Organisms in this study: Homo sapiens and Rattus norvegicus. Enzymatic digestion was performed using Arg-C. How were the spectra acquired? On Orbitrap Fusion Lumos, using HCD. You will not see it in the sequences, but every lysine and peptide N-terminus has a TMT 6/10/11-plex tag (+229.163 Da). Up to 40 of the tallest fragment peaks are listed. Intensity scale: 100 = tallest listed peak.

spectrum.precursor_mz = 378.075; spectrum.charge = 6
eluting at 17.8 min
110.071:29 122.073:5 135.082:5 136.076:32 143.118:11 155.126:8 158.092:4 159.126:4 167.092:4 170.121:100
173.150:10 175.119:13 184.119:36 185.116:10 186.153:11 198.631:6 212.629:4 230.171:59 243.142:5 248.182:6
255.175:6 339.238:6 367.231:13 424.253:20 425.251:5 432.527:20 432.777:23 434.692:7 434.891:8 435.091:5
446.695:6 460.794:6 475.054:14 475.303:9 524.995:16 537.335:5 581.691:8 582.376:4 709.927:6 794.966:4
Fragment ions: 175.119 (y1 +R), 367.231 (b1 +H), 184.119 (b1^2+), 424.253 (b2 +G), 212.629 (b2^2+), 537.335 (b3 +L), 158.092 (y1-NH3), 339.238 (a1), 110.071 (imm H), 136.076 (imm Y), 230.171 (cleaved tag)
Suggested sequence: HGLYEKKKTSR 0.90
Cleavages seen: 4 of 10
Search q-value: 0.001